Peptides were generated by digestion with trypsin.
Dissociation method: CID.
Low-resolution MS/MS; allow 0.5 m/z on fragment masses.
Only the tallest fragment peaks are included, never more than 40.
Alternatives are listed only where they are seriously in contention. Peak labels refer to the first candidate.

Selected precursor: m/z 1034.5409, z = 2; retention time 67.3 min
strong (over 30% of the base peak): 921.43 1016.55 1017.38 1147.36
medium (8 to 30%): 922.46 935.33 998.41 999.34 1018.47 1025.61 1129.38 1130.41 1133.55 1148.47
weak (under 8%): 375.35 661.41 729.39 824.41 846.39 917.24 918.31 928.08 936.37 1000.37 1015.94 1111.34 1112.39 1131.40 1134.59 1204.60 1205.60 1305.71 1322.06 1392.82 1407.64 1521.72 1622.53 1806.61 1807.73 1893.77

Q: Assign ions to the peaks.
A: y3 375.35; y6 661.41; y7 824.41; y8 921.43; y10 1133.55; y11 1204.60; y12 1305.71; y13 1392.82; y14 1521.72; y17^2 928.08; b9 935.33; b11 1147.36; b13 1407.64; b18 1893.77; b8-H2O 846.39; b9-H2O 917.24; b9-NH3 918.31; b10-NH3 1017.38; b11-H2O 1129.38; b11-NH3 1130.41; b10-H2O or y9-H2O 1016.55; precursor-H2O^2 1025.61; y8 13C 922.46; b9 13C 936.37; b10-NH3 13C 1018.47; b11-NH3 13C 1131.40; y10 13C 1134.59; b11 13C 1148.47; y11 13C 1205.60

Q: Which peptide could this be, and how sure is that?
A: NVLGYESTAVLPYSQALSR [confident]

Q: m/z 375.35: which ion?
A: m/z 375.35, ion y3, the last 3 residues (LSR), charge 1+.

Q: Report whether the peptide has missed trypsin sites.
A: There are none.